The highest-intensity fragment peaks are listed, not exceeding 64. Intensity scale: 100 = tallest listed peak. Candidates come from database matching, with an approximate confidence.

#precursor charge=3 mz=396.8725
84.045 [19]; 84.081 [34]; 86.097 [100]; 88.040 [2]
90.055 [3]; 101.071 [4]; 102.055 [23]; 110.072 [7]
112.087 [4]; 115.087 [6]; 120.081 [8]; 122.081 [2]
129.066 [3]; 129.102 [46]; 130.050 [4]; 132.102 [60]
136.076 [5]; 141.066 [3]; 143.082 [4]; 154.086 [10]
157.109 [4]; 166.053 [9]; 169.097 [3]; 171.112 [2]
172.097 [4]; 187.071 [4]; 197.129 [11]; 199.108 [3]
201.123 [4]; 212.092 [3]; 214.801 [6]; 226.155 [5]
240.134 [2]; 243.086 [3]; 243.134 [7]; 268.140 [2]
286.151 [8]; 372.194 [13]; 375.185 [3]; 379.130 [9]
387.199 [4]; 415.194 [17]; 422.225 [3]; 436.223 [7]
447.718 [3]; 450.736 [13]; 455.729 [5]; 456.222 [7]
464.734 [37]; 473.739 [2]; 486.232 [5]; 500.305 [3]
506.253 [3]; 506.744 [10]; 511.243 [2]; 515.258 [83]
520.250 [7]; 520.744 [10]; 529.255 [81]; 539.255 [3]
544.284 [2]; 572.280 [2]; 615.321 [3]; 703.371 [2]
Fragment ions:
132.102 y1
703.371 y6
286.151 b2
415.194 b3
486.232 b4
372.194 b6²⁺
436.223 b7²⁺
464.734 b8²⁺
529.255 b9²⁺
243.134 y2-H2O
268.140 b2-H2O
455.729 b8-H2O²⁺
456.222 b8-NH3²⁺
520.250 b9-H2O²⁺
520.744 b9-NH3²⁺
387.199 a3
187.071 int GE
84.045 immonium E-H2O
86.097 immonium L/I
101.071 immonium Q
102.055 immonium E
112.087 immonium R-NH3
Peptide candidates:
  REEATRQGEL (prob. 99%)
Monoisotopic mass: 1187.5895 Da
Error: +5.2 ppm
Matched intensity: 56%
Bonds covered: 7 of 9
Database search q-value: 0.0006
Taxon: Homo sapiens
Neutral mass: 1187.596 Da
Stretches of unproven order: R1-E2, T5-R6

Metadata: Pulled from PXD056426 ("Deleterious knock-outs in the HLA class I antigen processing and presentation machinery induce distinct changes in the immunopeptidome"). Taxonomy: Homo sapiens. Recorded for this sample: strain: HAP1; material: cultured cells; extract: HLA class I immunopeptides (W6/32 immunoprecipitation). A protease was not used on the sample before the peptides were measured. How were the spectra acquired? On Q Exactive HF, using HCD.